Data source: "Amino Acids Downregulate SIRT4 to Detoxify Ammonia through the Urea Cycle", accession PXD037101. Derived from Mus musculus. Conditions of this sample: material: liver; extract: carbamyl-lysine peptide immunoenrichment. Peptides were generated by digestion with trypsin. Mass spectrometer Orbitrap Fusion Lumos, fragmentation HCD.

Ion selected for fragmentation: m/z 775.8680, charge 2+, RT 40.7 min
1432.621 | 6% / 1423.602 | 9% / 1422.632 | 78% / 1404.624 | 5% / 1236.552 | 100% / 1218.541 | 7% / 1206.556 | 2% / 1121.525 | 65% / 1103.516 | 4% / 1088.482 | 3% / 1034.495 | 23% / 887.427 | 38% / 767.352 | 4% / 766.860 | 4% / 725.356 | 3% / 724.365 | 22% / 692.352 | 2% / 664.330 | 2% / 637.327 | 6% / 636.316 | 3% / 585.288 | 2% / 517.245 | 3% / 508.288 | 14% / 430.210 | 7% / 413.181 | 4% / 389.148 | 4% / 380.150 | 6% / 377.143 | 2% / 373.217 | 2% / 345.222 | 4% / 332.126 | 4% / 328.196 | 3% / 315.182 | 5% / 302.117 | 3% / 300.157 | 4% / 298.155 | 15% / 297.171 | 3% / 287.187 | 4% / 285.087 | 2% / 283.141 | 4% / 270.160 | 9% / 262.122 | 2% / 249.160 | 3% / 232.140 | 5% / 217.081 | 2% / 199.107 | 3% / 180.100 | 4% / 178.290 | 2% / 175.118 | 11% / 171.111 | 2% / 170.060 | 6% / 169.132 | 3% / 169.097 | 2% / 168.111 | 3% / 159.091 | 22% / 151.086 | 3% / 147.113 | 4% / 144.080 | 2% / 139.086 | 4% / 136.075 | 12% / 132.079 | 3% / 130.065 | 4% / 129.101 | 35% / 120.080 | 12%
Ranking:
* KWDSFYSEYLGR: very strong, 99%
Molecular formula: C73H99N17O21 | Precursor mass error: +0.8 ppm | Bonds covered: 11 of 11 | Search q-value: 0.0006
Labelled peaks: 120.080 -> imm(F); 136.075 -> imm(Y); 159.091 -> imm(W); 171.111 -> LG internal; 175.118 -> y1+; 217.081 -> SE internal; 232.140 -> y2+; 287.187 -> a2+; 297.171 -> b2-H2O+; 298.155 -> b2-NH3+; 315.182 -> b2+; 328.196 -> y3-NH3+; 345.222 -> y3+; 389.148 -> WDS internal; 413.181 -> b3-NH3+; 430.210 -> b3+; 508.288 -> y4+; 517.245 -> b4+; 637.327 -> y5+; 724.365 -> y6+; 766.860 -> p-H2O++; 767.352 -> p-NH3++; 887.427 -> y7+; 1034.495 -> y8+; 1103.516 -> y9-H2O+; 1121.525 -> y9+; 1218.541 -> y10-H2O+; 1236.552 -> y10+; 1404.624 -> y11-H2O+; 1422.632 -> y11+